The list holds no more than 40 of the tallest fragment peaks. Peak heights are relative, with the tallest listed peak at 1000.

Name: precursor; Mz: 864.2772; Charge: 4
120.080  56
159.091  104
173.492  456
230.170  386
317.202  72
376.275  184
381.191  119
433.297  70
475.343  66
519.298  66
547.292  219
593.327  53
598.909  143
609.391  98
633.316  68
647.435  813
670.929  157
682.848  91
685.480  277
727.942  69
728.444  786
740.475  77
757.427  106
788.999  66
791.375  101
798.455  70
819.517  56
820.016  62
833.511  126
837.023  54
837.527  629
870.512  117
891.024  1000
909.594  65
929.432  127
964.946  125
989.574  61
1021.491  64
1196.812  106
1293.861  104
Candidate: [TMT6plex]-STEPILIK[TMT6plex]DPIDPPWPPGK[TMT6plex]PIVK[TMT6plex], probability 99%
Modified residues: a TMT 6/10/11-plex tag on the N-terminus, a TMT 6/10/11-plex tag on K8, a TMT 6/10/11-plex tag on K19 and a TMT 6/10/11-plex tag on K23
Elemental formula: C153[13C]16H273N31[15N]4O40
Share of listed intensity explained: 79%
Cleavages seen: 15 of 22
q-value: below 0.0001
Fragment ions: 891.024 -> b(12)^2+, 647.435 -> y(8)^2+, 728.444 -> b(9)^2+, 837.527 -> y(11)^2+, 230.170 -> whole tag, 685.480 -> y(4), 547.292 -> b(3), 376.275 -> y(1), 670.929 -> b(8)^2+, 598.909 -> y(7)^2+, 833.511 -> b(11)^2+, 381.191 -> internal PPW, 870.512 -> b(6), 757.427 -> b(5), 1196.812 -> y(7), 159.091 -> immonium W, 1293.861 -> y(8), 609.391 -> internal PPGK[TMT6plex], 740.475 -> y(9)^2+, 317.202 -> b(1), 519.298 -> a(3), 788.999 -> y(10)^2+, 475.343 -> y(2), 909.594 -> internal PILIK[TMT6plex]D

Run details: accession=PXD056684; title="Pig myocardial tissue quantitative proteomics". Taxonomy: Sus scrofa domesticus. Sample conditions: strain: Large White; material: myocardial tissue. The peptides come from proteins digested with trypsin. Spectra from Orbitrap Fusion, fragmentation method HCD.